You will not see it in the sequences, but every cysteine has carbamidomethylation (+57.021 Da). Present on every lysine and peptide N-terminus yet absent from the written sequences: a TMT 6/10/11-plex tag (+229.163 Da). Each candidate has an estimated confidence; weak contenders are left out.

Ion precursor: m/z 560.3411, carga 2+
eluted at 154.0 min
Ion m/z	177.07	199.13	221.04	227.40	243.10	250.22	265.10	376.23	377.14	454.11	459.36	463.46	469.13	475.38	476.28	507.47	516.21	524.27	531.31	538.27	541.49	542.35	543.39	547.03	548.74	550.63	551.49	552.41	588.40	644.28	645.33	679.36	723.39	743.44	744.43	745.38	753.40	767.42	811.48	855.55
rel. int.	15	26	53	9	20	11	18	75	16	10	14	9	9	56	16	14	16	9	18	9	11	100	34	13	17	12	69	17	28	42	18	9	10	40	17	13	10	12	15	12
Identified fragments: b(3) 547.03 | prec-H2O²⁺ 551.49 | y(6) 644.28 | y(6) isotope 645.33 | y(7) 743.44 | y(7) isotope 744.43
Interpretation: M[+15.9949]VAVLVSR
Match probability: 55%

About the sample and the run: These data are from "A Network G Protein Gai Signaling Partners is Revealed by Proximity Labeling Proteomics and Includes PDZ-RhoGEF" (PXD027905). In terms of species, the sample is from Homo sapiens. For digestion, trypsin was used. The mass spectrometer used was Orbitrap Fusion, with CID as the fragmentation method. Fragment masses are of low resolution, good to about 0.5 m/z.